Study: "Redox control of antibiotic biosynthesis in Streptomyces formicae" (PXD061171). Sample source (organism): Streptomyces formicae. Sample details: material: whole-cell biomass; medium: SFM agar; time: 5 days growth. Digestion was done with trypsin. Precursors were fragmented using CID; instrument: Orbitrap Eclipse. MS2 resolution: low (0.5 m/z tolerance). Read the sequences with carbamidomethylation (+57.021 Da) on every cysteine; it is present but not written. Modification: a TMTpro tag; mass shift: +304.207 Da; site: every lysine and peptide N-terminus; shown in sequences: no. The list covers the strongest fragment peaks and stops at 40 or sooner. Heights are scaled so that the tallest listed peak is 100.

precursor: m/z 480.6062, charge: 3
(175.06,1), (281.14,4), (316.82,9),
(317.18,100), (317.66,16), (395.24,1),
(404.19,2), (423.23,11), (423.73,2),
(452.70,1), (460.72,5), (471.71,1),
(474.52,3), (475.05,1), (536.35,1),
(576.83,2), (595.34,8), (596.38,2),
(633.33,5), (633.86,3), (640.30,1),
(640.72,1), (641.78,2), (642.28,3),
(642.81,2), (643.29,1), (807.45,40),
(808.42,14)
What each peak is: 175.06 is y1 +R; 595.34 is y5; 807.45 is y7 +PD; 317.18 is b3(2+) +RGD; 423.23 is b5(2+) +PD; 576.83 is b8(2+) +GHL; 596.38 is y5 iso1; 808.42 is y7 iso1
Best candidate: RGDPDGHLLR 90%
PTMs: only the fixed ones
Molecular formula: C55[13C]7H103N19[15N]2O18
Matched intensity: 72%
Cleavages seen: 4 of 9
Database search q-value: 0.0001
Taxon: Streptomyces formicae
Measured neutral mass: 1438.797 Da